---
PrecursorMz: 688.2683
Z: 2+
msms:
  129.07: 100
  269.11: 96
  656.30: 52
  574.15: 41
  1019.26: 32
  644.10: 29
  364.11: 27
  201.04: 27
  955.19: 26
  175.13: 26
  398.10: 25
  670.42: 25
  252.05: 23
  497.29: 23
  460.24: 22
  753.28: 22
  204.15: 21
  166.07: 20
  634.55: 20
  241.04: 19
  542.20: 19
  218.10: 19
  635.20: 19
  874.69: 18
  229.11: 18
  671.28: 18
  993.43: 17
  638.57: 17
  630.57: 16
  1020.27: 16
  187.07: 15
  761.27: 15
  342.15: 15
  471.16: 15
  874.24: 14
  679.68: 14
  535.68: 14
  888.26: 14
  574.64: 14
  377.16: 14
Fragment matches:
ion	m/z
y2	204.15
y3	364.11
y8	1019.26
y9^2+	574.15
b2	229.11
y1-H2O	129.07
y2-NH3	187.07
a2	201.04
y8 iso1	1020.27
Ranking:
1) DLKC(+57.02)C(+57.02)M(+15.99)GMC(+57.02)GK [65%]
2) DLKC(+57.02)C(+57.02)MGM(+15.99)C(+57.02)GK [35%]
The peaks do not settle the modification site.
Neutral mass: 1374.522 Da

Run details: Sample organism: Homo sapiens. Pilot clinical proteomics study testing whether proteins measured in residual ThinPrep cervical cytology samples (notably MCM3 and EVPL) can discriminate women with no lesion (NILM), ASC-US and low-grade lesion or worse (≥LSIL). These runs are the label-free DDA shotgun analyses of individual patient ThinPrep samples, measured in monthly batches on two Orbitrap instruments; targeted PRM was used for quantification. Conditions of this sample: material: cervical cytology cells (ThinPrep liquid-based sample); method: Orbitrap Fusion Lumos, DDA. Proteins were cut into peptides with trypsin. MS2 resolution: low (0.5 m/z tolerance).